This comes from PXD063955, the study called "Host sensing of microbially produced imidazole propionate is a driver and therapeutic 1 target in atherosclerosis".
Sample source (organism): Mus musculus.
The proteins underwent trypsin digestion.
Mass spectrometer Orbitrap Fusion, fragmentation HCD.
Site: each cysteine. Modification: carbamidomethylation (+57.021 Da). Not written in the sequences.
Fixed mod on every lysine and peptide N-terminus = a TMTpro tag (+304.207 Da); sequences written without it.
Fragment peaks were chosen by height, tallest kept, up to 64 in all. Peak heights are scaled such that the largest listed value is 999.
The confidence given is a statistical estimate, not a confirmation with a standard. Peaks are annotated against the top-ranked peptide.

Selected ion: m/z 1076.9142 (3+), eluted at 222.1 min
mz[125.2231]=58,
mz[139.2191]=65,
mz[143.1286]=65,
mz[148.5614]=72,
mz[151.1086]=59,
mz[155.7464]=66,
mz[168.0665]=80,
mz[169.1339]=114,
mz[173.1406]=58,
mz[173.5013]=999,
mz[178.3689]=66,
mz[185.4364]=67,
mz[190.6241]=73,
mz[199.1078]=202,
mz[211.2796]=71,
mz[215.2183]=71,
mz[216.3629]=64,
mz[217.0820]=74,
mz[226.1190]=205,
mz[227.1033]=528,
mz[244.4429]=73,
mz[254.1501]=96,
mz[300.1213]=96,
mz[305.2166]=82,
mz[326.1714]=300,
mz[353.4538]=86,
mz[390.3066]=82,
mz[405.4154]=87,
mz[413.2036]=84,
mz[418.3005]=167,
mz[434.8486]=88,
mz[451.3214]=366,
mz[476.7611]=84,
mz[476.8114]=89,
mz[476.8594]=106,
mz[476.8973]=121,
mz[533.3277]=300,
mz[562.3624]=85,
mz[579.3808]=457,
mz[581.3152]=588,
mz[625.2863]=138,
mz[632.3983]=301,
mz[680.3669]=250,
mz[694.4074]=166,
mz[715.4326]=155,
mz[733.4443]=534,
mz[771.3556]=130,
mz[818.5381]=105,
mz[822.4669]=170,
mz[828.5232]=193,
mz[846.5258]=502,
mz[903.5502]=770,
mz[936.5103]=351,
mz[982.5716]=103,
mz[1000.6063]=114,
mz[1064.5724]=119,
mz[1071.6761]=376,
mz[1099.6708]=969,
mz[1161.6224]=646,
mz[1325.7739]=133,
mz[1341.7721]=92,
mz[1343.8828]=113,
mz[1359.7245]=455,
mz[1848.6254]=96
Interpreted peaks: y_1 +K (451.3214) | y_2 +Q (579.3808) | y_3 +D (694.4074) | y_4 +Q (822.4669) | y_5 +N (936.5103) | y_6 +Q (1064.5724) | y_7 +P (1161.6224) | y_7++ (581.3152) | y_9 +PT (1359.7245) | y_9++ (680.3669) | b_1 +L (418.3005) | b_2 +D (533.3277) | b_3 +V (632.3983) | b_4 +T (733.4443) | b_5 +L (846.5258) | b_6 +G (903.5502) | b_7 +P (1000.6063) | b_8 +V (1099.6708) | b_10 +PE (1325.7739) | b_4-H2O (715.4326) | b_5-H2O (828.5232) | a_1 (390.3066) | a_5 (818.5381) | a_8 (1071.6761) | internal PT (199.1078) | internal SE (217.0820) | internal QP (226.1190) | internal PE (227.1033) | internal GPV (254.1501) | internal VPE (326.1714) | internal PEVS (413.2036) | cleaved tag (305.2166)
Putative IDs: {"LDVTLGPVPEVSETQPTPQNQDQK": 0.99}
PTMs: only the fixed ones
Elemental formula: C128[13C]14H232N32[15N]4O48
Calculated monoisotopic mass: 3227.7171 Da
Error: +1.1 ppm
Backbone bonds with an ion: 17 of 23
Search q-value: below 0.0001
Protein: Probable rRNA-processing protein EBP2 (Ebna1bp2, Q9D903)
Species: Mus musculus
Order not fixed by the main ion series: P9-E10, V11-Q15, P16-T17